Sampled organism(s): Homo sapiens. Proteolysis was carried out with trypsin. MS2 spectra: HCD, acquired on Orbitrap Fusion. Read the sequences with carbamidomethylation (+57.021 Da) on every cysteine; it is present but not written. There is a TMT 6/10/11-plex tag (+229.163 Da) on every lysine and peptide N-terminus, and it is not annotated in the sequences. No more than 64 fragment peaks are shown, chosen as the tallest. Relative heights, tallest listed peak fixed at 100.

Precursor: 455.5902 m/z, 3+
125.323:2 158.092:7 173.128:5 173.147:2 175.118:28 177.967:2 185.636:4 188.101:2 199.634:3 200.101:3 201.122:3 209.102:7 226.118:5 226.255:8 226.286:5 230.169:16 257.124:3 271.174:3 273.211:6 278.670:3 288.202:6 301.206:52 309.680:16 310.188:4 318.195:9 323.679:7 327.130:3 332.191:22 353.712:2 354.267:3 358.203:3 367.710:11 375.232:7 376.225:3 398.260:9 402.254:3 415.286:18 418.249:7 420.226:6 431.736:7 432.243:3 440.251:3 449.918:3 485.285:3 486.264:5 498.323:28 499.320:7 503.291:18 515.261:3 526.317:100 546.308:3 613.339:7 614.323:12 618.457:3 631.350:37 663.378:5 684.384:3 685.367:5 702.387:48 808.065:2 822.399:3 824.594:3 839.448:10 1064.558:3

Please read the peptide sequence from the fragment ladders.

Precursor (3+) at m/z 455.5902: neutral mass 1363.749 Da.

The y-ion series, read from the C-terminus, with a start of 19.018 (water plus a proton):
y1 175.118: +156.100 = R
y2 288.202: +113.084 = L/I
y3 375.232: +87.030 = S
y4 503.291: +128.059 = Q
y5 631.350: +128.059 = Q
y6 702.387: +71.037 = A
y7 839.448: +137.061 = H
y9 1064.558: +225.110 = a gap that fits P + Q (order open)
The whole peptide (MH+) lies 300.20 above the last y ion, matching A with the terminal +229.16

The b ions, taken from the N-terminus, build up from a proton (1.007):
b1 301.206: +300.199 = A with the terminal +229.16
b2 398.260: +97.054 = P
b3 526.317: +128.057 = Q
b4 663.378: +137.061 = H

The peptide comes out as APQHAQQSIR, calculated mass 1363.752 Da. Telling L from I takes more than these masses.

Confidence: 0.99
Annotated peaks:
526.317,b_3
301.206,b_1
702.387,y_6
631.350,y_5
498.323,a_3
175.118,y_1
332.191,b_4²⁺
503.291,y_4
230.169,intact tag
614.323,y_5-NH3
367.710,b_5²⁺
839.448,y_7
398.260,b_2
375.232,y_3
323.679,b_4-NH3²⁺
613.339,y_5-H2O
209.102,internal-HA
158.092,y_1-NH3
431.736,b_6²⁺
420.226,y_7²⁺
273.211,a_1
288.202,y_2
685.367,y_6-NH3
173.128,internal-SI-CO
226.118,internal-PQ
486.264,y_4-NH3
663.378,b_4
200.101,internal-AQ
485.285,y_4-H2O
271.174,y_2-NH3
257.124,internal-QQ
358.203,y_3-NH3
449.918,parent-NH3³⁺
201.122,internal-SI
1064.558,y_9